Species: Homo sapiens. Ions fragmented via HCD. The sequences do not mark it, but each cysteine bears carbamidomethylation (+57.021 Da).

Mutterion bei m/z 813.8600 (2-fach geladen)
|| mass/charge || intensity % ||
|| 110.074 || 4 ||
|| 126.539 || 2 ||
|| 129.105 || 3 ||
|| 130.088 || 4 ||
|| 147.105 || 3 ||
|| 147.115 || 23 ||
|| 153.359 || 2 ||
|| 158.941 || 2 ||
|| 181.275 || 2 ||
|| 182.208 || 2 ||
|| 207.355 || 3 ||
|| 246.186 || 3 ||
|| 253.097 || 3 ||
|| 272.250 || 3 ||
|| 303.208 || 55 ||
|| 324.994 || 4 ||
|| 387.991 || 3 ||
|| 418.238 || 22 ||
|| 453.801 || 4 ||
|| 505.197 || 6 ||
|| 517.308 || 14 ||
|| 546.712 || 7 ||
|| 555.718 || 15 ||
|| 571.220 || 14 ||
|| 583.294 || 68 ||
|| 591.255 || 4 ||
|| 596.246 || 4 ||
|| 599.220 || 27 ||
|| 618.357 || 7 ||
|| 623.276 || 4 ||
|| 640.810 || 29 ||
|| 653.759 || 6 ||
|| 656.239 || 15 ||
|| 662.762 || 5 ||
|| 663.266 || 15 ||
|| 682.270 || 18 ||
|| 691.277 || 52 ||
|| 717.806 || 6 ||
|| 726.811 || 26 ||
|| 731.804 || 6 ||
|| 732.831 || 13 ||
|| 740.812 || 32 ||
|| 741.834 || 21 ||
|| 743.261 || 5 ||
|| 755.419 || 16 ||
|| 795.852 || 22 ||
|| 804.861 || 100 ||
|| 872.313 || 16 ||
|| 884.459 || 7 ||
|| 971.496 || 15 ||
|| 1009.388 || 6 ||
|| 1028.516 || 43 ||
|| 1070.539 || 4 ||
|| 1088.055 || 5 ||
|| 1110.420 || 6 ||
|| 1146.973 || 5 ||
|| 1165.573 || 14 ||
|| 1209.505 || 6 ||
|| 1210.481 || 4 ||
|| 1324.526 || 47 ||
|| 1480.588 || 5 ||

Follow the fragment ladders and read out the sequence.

With m/z 813.8600 and charge 2+, the precursor has a neutral mass of 1625.705 Da.

y ladder (C-terminus first), start = water + proton (19.018):
y1 147.115: +128.097 = K
y2 246.186: +99.071 = V
y3 303.208: +57.022 = G
y4 418.238: +115.030 = D
y5 517.308: +99.070 = V
y6 618.357: +101.049 = T
y7 755.419: +137.062 = H
y8 884.459: +129.040 = E
y9 971.496: +87.037 = S
y10 1028.516: +57.020 = G
y11 1165.573: +137.057 = H
What is left from the last y ion to MH+: 461.14 = a stretch that the mass alone does not identify

b series, N-terminal residue first, counted from a proton (1.007):
b ion 599.220: +598.213 = a stretch that the mass alone does not identify
b ion 656.239: +57.019 = G
b ion 743.261: +87.022 = S
b ion 872.313: +129.052 = E
b ion 1009.388: +137.075 = H
b ion 1110.420: +101.032 = T
b ion 1209.505: +99.085 = V
b ion 1324.526: +115.021 = D
What remains between the final b ion and the whole peptide (MH+, less water)? 284.18 = a gap that fits K + R, or Q + R (order open)

So far the sequence reads [gap 461.14]HGSEHTVDGVK, with masses in place of the unread parts.

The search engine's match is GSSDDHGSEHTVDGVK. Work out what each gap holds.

461.14 = GSSDD (calculated 461.139)
The peptide's calculated mass is 1625.692 Da.

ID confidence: very high, 99%
Peak labels:
mz,ion
110.074,immonium H
129.105,y1-H2O
130.088,y1-NH3
147.115,y1
246.186,y2
253.097,internal DH
303.208,y3
418.238,y4
505.197,b10++
517.308,y5
546.712,b11-H2O++
555.718,b11++
571.220,a6
583.294,y11++
596.246,b12-H2O++
599.220,b6
618.357,y6
640.810,y12++
653.759,b13-H2O++
656.239,b7
662.762,b13++
682.270,b14-H2O++
691.277,b14++
731.804,b15-H2O++
732.831,y14-H2O++
740.812,b15++
741.834,y14++
743.261,b8
755.419,y7
804.861,p-H2O++
872.313,b9
884.459,y8
971.496,y9
1009.388,b10
1028.516,y10
1110.420,b11
1165.573,y11
1209.505,b12
1324.526,b13